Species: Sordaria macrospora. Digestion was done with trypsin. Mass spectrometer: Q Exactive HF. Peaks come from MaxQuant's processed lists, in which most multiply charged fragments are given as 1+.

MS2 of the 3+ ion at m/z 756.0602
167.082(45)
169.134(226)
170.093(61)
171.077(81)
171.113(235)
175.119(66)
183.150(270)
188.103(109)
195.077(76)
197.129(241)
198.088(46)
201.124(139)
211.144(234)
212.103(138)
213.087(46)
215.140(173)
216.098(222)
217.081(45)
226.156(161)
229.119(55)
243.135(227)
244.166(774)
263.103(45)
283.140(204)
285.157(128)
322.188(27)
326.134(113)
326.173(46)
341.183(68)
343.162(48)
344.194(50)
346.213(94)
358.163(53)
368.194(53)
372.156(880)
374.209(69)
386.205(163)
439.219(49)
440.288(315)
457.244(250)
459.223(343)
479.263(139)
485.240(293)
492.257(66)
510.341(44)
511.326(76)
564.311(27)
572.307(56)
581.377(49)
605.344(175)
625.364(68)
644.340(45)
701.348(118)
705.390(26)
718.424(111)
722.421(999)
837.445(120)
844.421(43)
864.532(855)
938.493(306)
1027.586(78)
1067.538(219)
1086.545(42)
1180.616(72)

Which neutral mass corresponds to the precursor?
2265.159 Da, obtained as 3 × (m/z − 1.00728).

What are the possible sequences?
1. AVNTPVFDIELETDPNAPVPK | very strong, 99%

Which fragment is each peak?
171.11 b(2)+, 226.16 y(2)-H2O+, 244.17 y(2)+, 283.14 internal PNA, 285.16 b(3)+, 344.19 internal PVF, 358.16 internal DIE, 368.19 b(4)-H2O+, 386.21 b(4)+, 440.29 y(4)+, 459.22 internal PVFD, 479.26 internal PNAPV, 511.33 y(5)+, 564.31 b(6)-H2O+, 572.31 internal PVFDI, 625.36 y(6)+, 701.35 internal PVFDIE, 705.39 y(7)-NH3+, 722.42 y(7)+, 837.45 y(8)+, 844.42 b(8)+, 938.49 y(9)+, 1067.54 y(10)+, 1086.55 b(10)+, 1180.62 y(11)+

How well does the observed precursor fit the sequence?
Error in ppm: +2.6 (calculated m/z 756.0582).